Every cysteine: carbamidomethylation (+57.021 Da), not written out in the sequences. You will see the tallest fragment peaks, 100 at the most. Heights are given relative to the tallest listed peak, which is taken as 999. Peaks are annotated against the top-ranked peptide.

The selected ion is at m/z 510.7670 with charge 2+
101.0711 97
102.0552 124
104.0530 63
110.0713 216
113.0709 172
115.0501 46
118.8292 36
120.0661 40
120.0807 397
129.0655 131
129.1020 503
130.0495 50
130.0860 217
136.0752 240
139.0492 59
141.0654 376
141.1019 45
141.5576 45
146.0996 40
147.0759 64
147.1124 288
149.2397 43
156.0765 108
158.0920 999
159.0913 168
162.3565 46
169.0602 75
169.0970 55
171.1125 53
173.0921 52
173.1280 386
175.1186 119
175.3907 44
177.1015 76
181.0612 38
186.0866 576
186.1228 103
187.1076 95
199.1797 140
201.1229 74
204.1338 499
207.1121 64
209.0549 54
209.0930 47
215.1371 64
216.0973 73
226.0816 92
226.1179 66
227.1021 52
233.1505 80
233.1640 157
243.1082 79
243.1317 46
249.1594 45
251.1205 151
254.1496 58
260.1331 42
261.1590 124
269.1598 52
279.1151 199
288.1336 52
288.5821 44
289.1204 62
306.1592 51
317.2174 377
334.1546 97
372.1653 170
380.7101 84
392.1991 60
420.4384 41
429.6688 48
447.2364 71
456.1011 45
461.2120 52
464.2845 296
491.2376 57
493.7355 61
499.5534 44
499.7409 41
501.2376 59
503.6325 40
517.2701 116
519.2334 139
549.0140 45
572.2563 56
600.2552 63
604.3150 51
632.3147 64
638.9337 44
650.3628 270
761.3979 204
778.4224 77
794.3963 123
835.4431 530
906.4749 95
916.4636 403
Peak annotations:
- 158.0920: a2
- 186.0866: b2
- 835.4431: y7
- 129.1020: y1-H2O
- 204.1338: y2
- 120.0807: immonium F
- 317.2174: y3
- 464.2845: y4
- 147.1124: y1
- 650.3628: y5
- 130.0860: y1-NH3
- 761.3979: y6-NH3
- 372.1653: int. GQW
- 159.0913: immonium W
- 233.1640: int. FL-CO
- 519.2334: int. GQWF
- 129.0655: int. AG
- 261.1590: int. FL
- 186.1228: y2-H2O
- 101.0711: immonium Q
- 334.1546: int. WF
- 187.1076: y2-NH3
- 906.4749: y8
- 226.0816: b3-NH3
- 243.1082: b3
- 778.4224: y6
- 169.0602: b2-NH3
- 447.2364: int. WFL
- 171.1125: int. LG
- 306.1592: int. WF-CO
Candidates, best first:
1. NAGQWFLGK [99%]
Mods: none
Molecular formula: C48H69N13O12
Theoretical neutral mass: 1019.5189 Da
Share of listed intensity explained: 55%
Backbone bonds with an ion: 8 of 8
From protein: Fumarylacetoacetate hydrolase domain-containing protein 2-like (LOC116302201, A0A6P8IKK9)
Residues: 173-181
Precursor neutral mass: 1019.519 Da
Order taken from the database: none

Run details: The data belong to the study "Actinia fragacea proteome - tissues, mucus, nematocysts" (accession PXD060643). Organism(s): Actinia fragacea. Conditions of this sample: extract: SDT buffer protein extract, trypsin digest. enzyme=trypsin. Instrument | Q Exactive HF.